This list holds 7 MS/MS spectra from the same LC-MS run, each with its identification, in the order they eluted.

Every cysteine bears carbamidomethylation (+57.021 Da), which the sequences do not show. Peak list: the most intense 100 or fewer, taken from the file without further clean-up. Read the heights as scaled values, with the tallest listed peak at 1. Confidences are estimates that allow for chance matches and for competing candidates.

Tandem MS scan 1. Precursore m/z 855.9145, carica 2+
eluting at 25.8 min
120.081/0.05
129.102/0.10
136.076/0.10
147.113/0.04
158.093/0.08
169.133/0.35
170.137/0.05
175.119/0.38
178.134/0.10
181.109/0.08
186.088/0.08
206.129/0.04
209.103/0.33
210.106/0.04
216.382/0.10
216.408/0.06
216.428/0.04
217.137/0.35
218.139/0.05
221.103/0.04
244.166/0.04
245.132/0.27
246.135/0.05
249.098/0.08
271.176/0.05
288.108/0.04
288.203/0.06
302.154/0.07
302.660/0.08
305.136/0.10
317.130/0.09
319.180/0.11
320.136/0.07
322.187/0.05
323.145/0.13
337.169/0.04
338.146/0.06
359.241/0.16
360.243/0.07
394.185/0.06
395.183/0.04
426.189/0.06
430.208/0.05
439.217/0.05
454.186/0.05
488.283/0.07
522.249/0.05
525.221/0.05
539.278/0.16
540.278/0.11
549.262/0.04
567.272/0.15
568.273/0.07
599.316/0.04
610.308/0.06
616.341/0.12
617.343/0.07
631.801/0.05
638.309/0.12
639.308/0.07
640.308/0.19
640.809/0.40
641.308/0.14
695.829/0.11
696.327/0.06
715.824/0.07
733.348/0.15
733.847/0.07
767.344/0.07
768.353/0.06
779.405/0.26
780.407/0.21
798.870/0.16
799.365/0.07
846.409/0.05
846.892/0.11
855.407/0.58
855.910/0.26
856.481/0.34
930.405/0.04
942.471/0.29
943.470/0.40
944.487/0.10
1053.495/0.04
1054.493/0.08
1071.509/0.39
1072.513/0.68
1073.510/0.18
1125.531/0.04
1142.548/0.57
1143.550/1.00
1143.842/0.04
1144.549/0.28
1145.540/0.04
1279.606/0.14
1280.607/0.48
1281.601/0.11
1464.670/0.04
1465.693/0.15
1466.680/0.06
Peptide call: LMGQHAEYYQEALR with an M+2 precursor
Est. probability: 0.99
Fragment ions: y1 = 175.119, y2 = 288.203, y3 = 359.241, y4 = 488.283, y5 = 616.341, y6 = 779.405, y7 = 942.471, y8 = 1071.509, y9 = 1142.548, y10 = 1279.606, y10^2 = 640.308, b2 = 245.132, b3 = 302.154, b4 = 430.208, b5 = 567.272, b6 = 638.309, b7 = 767.344, b8 = 930.405, y1-17 = 158.093, y2-17 = 271.176, y5-17 = 599.316, y8-18 = 1053.495, y8-17 = 1054.493, y9-17 = 1125.531, y10-17^2 = 631.801, y11-17^2 = 695.829, b5-18 = 549.262, a2 = 217.137, a5 = 539.278, int. MGQ = 317.130, int. HAE-18 = 320.136, int. GQH = 323.145, int. HAE = 338.146, int. GQHA = 394.185, int. MGQH = 454.186, imm Y = 136.076, a2 13C = 218.139, b2 13C = 246.135, y3 13C = 360.243, a5 13C = 540.278, b5 13C = 568.273, y5 13C = 617.343, b6 13C = 639.308, y10^2 13C = 640.809, y10^2 13C2 = 641.308, y11-17^2 13C = 696.327, b7 13C = 768.353, y6 13C = 780.407, y7 13C = 943.470, y8 13C = 1072.513, y8 13C2 = 1073.510, y9 13C = 1143.550, y9 13C2 = 1144.549, y10 13C = 1280.607, y10 13C2 = 1281.601

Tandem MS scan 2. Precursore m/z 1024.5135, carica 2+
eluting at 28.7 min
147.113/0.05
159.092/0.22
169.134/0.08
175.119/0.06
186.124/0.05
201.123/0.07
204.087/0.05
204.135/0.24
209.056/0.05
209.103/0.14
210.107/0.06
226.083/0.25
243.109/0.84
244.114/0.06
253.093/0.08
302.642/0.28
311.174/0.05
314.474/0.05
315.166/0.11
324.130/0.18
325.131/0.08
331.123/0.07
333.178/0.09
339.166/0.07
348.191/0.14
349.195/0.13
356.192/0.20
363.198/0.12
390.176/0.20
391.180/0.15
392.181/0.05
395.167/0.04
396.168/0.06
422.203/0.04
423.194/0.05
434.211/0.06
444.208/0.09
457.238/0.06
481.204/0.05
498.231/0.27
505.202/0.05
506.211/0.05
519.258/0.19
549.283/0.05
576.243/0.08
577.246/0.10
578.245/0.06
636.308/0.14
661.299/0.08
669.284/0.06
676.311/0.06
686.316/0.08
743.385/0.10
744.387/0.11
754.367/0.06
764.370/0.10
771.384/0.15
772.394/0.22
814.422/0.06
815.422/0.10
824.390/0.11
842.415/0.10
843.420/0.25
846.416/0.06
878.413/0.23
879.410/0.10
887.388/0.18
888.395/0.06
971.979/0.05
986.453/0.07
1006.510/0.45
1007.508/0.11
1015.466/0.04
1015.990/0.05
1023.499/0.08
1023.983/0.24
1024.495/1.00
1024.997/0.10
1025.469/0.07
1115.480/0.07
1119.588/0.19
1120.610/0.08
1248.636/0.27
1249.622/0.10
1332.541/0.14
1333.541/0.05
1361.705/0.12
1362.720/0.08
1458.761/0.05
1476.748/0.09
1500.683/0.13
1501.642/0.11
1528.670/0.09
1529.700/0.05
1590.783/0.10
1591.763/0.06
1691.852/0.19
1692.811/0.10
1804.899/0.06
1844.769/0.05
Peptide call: NQITNDIEIKNQSWSTR with an M+1 precursor
Est. probability: 0.99
Fragment ions: y1 = 175.119, y3 = 363.198, y4 = 549.283, y5 = 636.308, y6 = 764.370, y7 = 878.413, y8 = 1006.510, y9 = 1119.588, y10 = 1248.636, y11 = 1361.705, y12 = 1476.748, y13 = 1590.783, y14 = 1691.852, y14^2 = 846.416, y15 = 1804.899, b2 = 243.109, b3 = 356.192, b4 = 457.238, b6 = 686.316, b2-17 = 226.083, b3-17 = 339.166, b6-17 = 669.284, int. TND = 331.123, int. ITND = 444.208, imm W = 159.092, b2 13C = 244.114, y7 13C = 879.410, y8 13C = 1007.508, y11 13C = 1362.720

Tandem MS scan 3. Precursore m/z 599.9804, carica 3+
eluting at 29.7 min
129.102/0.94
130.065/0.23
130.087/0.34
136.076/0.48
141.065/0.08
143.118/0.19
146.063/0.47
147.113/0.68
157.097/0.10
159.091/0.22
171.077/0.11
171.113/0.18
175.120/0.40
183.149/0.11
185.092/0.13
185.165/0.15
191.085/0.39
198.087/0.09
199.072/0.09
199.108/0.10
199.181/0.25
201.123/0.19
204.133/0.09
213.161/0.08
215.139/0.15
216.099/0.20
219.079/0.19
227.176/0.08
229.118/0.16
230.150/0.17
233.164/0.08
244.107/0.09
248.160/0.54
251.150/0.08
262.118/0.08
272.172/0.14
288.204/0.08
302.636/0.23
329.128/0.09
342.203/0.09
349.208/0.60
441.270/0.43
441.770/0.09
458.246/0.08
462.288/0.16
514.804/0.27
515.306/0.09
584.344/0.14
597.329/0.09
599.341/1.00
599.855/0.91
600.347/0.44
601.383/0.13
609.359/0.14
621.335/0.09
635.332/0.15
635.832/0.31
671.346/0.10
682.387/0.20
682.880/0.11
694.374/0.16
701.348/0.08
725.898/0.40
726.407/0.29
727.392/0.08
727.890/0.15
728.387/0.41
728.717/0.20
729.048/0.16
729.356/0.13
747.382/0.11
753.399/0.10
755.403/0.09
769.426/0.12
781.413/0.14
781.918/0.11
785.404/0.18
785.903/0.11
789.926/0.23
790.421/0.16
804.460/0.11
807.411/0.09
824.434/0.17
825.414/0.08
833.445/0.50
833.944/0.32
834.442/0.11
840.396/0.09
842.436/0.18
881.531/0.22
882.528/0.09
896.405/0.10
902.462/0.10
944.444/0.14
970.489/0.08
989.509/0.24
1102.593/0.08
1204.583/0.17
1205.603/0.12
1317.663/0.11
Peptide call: MSQSGIAREDIFITTK with an M+1 precursor
Est. probability: 0.99
Fragment ions: y1 = 147.113, y2 = 248.160, y3 = 349.208, y4 = 462.288, y5 = 609.359, y10^2 = 597.329, y12^2 = 682.387, y13^2 = 725.898, y14^2 = 789.926, y15^2 = 833.445, b2 = 219.079, y1-18 = 129.102, y1-17 = 130.087, y2-18 = 230.150, y14-17^2 = 781.413, y15-18^2 = 824.434, b3-18 = 329.128, a2 = 191.085, y13^2 13C = 726.407, y14-17^2 13C = 781.918, y14^2 13C = 790.421, y15^2 13C = 833.944, y15^2 13C2 = 834.442

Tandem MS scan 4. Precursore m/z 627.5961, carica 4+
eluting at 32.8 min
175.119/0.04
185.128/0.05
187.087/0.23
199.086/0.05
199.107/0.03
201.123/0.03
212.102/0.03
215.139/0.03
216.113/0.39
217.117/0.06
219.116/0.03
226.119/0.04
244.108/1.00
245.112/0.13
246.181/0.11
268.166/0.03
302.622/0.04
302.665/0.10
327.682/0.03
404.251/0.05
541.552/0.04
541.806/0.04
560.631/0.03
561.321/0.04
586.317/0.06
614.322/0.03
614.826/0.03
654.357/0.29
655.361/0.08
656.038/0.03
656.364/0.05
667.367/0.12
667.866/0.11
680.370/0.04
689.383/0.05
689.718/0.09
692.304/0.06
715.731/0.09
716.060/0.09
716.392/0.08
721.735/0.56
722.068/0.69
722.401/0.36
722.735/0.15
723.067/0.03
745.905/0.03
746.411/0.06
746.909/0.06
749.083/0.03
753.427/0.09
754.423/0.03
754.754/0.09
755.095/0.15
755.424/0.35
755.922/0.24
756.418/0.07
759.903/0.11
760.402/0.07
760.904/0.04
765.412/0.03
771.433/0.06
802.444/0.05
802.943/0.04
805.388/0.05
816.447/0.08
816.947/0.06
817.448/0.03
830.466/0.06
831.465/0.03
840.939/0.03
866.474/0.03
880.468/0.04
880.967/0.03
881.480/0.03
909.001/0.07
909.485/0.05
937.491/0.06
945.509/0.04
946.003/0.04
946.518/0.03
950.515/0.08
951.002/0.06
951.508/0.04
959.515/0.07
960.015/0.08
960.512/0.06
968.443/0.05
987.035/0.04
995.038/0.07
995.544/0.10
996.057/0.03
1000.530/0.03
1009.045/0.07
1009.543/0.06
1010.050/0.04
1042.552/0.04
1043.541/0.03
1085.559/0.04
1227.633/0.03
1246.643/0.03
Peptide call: GWVPTALRDPITRPDGQIQGTVK with an M+2 precursor
Est. probability: 0.99
Fragment ions: y2 = 246.181, y4 = 404.251, y8 = 830.466, y9 = 945.509, y10 = 1042.552, y14^2 = 755.424, y19^3 = 689.383, y20^3 = 721.735, y20^4 = 541.552, y21^3 = 754.754, b2 = 244.108, b12^2 = 654.357, y14-18^2 = 746.411, y14-17^2 = 746.909, a2 = 216.113, int. AL = 185.128, int. PT = 199.107, int. TV = 201.123, int. IT = 215.139, int. PITRPD = 680.370, a2 13C = 217.117, b2 13C = 245.112, y20^4 13C = 541.806, y19^3 13C = 689.718, y20^3 13C = 722.068, y20^3 13C2 = 722.401, y20^3 13C3 = 722.735, y21^3 13C = 755.095, y14^2 13C = 755.922, y14^2 13C2 = 756.418, y8 13C = 831.465, y9 13C = 946.518

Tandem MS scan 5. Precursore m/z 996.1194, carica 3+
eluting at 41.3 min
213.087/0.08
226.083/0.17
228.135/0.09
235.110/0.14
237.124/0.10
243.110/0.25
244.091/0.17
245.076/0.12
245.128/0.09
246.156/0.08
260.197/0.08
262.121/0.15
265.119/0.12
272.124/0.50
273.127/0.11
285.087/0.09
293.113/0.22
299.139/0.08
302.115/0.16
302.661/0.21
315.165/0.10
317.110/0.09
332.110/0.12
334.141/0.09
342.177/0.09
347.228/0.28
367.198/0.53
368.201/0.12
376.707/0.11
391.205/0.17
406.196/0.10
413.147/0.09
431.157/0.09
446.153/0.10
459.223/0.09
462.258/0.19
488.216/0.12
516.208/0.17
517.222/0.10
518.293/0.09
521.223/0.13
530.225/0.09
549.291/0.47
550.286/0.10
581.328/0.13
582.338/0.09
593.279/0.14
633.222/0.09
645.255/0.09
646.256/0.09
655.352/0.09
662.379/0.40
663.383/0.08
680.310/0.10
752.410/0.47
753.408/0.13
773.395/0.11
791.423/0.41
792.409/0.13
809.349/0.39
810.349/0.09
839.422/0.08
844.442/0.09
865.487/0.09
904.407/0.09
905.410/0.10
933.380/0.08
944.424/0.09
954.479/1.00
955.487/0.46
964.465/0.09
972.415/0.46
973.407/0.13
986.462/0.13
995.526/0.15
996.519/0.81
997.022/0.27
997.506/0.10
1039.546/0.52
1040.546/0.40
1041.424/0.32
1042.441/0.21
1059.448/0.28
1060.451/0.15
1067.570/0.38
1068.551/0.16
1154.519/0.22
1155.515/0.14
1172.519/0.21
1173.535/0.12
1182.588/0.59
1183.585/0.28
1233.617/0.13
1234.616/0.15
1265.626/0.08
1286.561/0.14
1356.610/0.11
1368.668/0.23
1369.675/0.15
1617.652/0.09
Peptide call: NQVNHSEYSLNSDEWDIYELSDSLK with an M+1 precursor
Est. probability: 0.99
Fragment ions: y2 = 260.197, y3 = 347.228, y4 = 462.258, y5 = 549.291, y6 = 662.379, y7 = 791.423, y8 = 954.479, y9 = 1067.570, y10 = 1182.588, y11 = 1368.668, b2 = 243.110, b3 = 342.177, b5 = 593.279, b6 = 680.310, b7 = 809.349, b8 = 972.415, b9 = 1059.448, b9^2 = 530.225, b10 = 1172.519, b11 = 1286.561, b14 = 1617.652, y7-18 = 773.395, b2-17 = 226.083, b9-18 = 1041.424, b9-17 = 1042.441, b9-18^2 = 521.223, b10-18 = 1154.519, a8 = 944.424, int. QV = 228.135, int. DE = 245.076, int. EY-28 = 265.119, int. EY = 293.113, int. WD = 302.115, int. SLN = 315.165, int. NSD = 317.110, int. SDE = 332.110, int. IYE = 406.196, int. DEW-18 = 413.147, int. DEW = 431.157, int. NSDE = 446.153, y6 13C = 663.383, b7 13C = 810.349, y8 13C = 955.487, b9 13C = 1060.451, b10-18 13C = 1155.515, y10 13C = 1183.585, y11 13C = 1369.675

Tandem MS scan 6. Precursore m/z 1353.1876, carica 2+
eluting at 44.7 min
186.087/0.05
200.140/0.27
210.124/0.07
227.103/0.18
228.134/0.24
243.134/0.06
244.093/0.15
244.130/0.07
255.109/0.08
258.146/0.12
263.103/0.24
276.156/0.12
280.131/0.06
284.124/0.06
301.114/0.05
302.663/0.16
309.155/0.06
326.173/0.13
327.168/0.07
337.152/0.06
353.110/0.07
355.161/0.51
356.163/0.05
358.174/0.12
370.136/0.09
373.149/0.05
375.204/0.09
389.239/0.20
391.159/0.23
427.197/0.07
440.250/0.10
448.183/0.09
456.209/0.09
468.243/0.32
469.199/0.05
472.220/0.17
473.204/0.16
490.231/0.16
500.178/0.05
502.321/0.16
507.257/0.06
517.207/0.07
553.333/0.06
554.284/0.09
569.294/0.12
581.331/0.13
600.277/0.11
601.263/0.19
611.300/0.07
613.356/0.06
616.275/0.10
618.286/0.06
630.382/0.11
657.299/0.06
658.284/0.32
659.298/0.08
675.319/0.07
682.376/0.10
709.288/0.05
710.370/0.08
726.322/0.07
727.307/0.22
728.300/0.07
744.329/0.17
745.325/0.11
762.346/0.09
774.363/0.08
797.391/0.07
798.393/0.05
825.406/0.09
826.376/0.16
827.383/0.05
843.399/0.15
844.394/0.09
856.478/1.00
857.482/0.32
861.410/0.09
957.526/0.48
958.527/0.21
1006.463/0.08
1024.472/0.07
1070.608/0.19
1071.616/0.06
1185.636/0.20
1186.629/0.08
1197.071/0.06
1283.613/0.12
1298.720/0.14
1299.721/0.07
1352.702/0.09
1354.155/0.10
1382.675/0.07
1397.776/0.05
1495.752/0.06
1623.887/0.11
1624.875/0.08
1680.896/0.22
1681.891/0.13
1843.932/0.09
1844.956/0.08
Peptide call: QVFDQGSVYGPEVLDITPEQIIEK with an M+1 precursor
Est. probability: 0.99
Fragment ions: y2 = 276.156, y3 = 389.239, y4 = 502.321, y5 = 630.382, y7 = 856.478, y8 = 957.526, y9 = 1070.608, y10 = 1185.636, y11 = 1298.720, y12 = 1397.776, y14 = 1623.887, y15 = 1680.896, b2 = 228.134, b3 = 375.204, b4 = 490.231, b5 = 618.286, b6 = 675.319, b7 = 762.346, b8 = 861.410, b9 = 1024.472, y2-18 = 258.146, y5-17 = 613.356, b2-18 = 210.124, b3-17 = 358.174, b4-18 = 472.220, b4-17 = 473.204, b5-18 = 600.277, b5-17 = 601.263, b6-18 = 657.299, b6-17 = 658.284, b7-18 = 744.329, b8-18 = 843.399, b9-18 = 1006.463, a2 = 200.140, int. QG = 186.087, int. PE = 227.103, int. IE = 243.134, int. DQ = 244.093, int. GSV = 244.130, int. FD = 263.103, int. GPE = 284.124, int. DQG = 301.114, int. PEV = 326.173, int. PEQ-18 = 337.152, int. PEQ = 355.161, int. FDQ = 391.159, int. FDQG = 448.183, int. TPEQ = 456.209, int. PEQI = 468.243, int. PEVLD = 554.284, int. PEQII = 581.331, int. PEQIIE = 710.370, int. PEQ 13C = 356.163, y7 13C = 857.482, y8 13C = 958.527, y9 13C = 1071.616, y10 13C = 1186.629, y11 13C = 1299.721, y15 13C = 1681.891

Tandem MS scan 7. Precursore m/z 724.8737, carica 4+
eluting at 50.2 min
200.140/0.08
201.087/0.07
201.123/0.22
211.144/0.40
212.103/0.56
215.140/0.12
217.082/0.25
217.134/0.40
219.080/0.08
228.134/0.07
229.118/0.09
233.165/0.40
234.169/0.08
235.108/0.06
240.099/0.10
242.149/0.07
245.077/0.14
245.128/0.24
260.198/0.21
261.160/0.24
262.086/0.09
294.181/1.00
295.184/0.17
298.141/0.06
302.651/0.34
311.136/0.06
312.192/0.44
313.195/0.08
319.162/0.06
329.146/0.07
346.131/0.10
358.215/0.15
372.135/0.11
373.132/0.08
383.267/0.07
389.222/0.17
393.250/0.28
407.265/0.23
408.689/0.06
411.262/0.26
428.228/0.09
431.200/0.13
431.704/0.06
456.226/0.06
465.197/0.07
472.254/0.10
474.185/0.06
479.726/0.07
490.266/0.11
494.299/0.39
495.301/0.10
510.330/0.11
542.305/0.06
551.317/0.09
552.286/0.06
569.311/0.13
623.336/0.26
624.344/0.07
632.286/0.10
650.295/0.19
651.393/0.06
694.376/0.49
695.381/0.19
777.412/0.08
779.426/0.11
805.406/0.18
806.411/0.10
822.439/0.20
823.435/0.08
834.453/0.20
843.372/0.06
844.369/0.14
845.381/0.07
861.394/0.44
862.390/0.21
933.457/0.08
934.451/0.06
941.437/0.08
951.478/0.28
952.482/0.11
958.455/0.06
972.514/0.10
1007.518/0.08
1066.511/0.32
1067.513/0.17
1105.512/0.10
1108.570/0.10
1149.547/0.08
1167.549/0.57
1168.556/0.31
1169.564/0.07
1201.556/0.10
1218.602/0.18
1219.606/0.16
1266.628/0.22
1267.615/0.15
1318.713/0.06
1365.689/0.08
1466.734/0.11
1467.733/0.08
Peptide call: FLQTCPNPFLPITVVTDEQAESFLK with an M+2 precursor
Est. probability: 0.99
Fragment ions: y2 = 260.198, y3 = 407.265, y4 = 494.299, y5 = 623.336, y6 = 694.376, y7 = 822.439, y8 = 951.478, y9 = 1066.511, y10 = 1167.549, y11 = 1266.628, y12 = 1365.689, y13 = 1466.734, b2 = 261.160, b3 = 389.222, b4 = 490.266, b5 = 650.295, b7 = 861.394, b8 = 958.455, b9 = 1105.512, b10 = 1218.602, y7-17 = 805.406, y8-18 = 933.457, y10-18 = 1149.547, b4-18 = 472.254, b5-18 = 632.286, b7-18 = 843.372, b7-17 = 844.369, b10-17 = 1201.556, a2 = 233.165, int. AE = 201.087, int. TV = 201.123, int. LP = 211.144, int. PN = 212.103, int. IT = 215.140, int. TD = 217.082, int. PF-28 = 217.134, int. SF = 235.108, int. LQ = 242.149, int. DE = 245.077, int. PF = 245.128, int. TC = 262.086, int. PIT-18 = 294.181, int. EQA-18 = 311.136, int. PIT = 312.192, int. EQA = 329.146, int. PFL = 358.215, int. CPN = 372.135, int. PITV = 411.262, int. PNPF = 456.226, int. TDEQ = 474.185, int. PITVV = 510.330, int. PNPFL = 569.311, a2 13C = 234.169, int. PIT-18 13C = 295.184, int. PIT 13C = 313.195, y4 13C = 495.301, y5 13C = 624.344, y6 13C = 695.381, y7-17 13C = 806.411, b7 13C = 862.390, y8 13C = 952.482, y9 13C = 1067.513, y10 13C = 1168.556, y10 13C2 = 1169.564, b10 13C = 1219.606, y13 13C = 1467.733

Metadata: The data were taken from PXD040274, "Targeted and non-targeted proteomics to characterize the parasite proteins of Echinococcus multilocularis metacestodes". The sample originates from Echinococcus multilocularis. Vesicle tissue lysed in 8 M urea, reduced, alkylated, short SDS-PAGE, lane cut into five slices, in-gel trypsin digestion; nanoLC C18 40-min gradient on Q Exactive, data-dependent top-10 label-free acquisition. Experimental condition: material: metacestode vesicle tissue; method: nanoLC C18, Q Exactive, data-dependent label-free. Digest: trypsin. The data were collected using HCD fragmentation.